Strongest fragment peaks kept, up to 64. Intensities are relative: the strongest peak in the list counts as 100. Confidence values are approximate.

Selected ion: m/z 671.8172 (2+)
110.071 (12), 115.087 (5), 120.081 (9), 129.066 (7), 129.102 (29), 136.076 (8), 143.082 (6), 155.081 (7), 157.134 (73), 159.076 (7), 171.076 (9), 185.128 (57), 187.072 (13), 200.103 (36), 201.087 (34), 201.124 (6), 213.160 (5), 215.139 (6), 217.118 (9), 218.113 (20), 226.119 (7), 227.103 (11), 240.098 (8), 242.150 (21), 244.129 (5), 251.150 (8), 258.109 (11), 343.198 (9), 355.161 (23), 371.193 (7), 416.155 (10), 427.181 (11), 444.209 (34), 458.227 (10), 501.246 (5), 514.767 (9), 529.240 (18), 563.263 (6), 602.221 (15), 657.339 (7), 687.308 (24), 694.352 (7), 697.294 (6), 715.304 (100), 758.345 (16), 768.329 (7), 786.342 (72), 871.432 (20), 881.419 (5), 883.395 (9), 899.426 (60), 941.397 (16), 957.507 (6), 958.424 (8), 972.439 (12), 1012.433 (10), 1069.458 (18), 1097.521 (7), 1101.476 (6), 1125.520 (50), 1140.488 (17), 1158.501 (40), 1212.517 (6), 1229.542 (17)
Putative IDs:
#1 LAGEYDHLPEQA 99%
Formula: C59H87N15O21
Precursor error: -0.2 ppm
Backbone bonds with an ion: 8 of 11
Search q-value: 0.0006
Protein match: ATP synthase F(1) complex subunit beta, mitochondrial (ATP5F1B, P06576)
Protein positions: 495-506
Protein's organism: Homo sapiens
Measured neutral mass: 1341.620 Da
Residues whose order the peaks leave open: Y5-D6, P9-E10, Q11-A12
What each peak is: 157.134 = a2 | 786.342 = b7 | 899.426 = b8 | 185.128 = b2 | 1125.520 = b10 | 1158.501 = y10 | 200.103 = y2-H2O | 444.209 = y4 | 201.087 = y2-NH3 | 355.161 = internal PEQ | 242.150 = b3 | 218.113 = y2 | 871.432 = a8 | 529.240 = internal YDHL | 1229.542 = y11 | 1140.488 = y10-H2O | 758.345 = a7 | 187.072 = internal GE | 110.071 = imm H | 972.439 = y8 | 258.109 = internal EQ | 227.103 = internal PE | 427.181 = y4-NH3 | 416.155 = internal YDH | 343.198 = a4 | 136.076 = imm Y | 251.150 = internal HL | 240.098 = internal EQ-H2O | 129.066 = internal AG | 159.076 = internal GE-CO | 768.329 = b7-H2O | 371.193 = b4 | 1097.521 = a10 | 694.352 = y6 | 1212.517 = y11-NH3 | 563.263 = b10++ | 1101.476 = y9 | 881.419 = b8-H2O

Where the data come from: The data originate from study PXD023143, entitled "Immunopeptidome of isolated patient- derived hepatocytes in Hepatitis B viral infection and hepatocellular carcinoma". organism=Homo sapiens. Recorded for this sample: extract: HLA-I bound peptides (immunoprecipitation). No protease step here; the peptides were measured undigested. Spectra were recorded on Orbitrap Fusion Lumos using HCD fragmentation.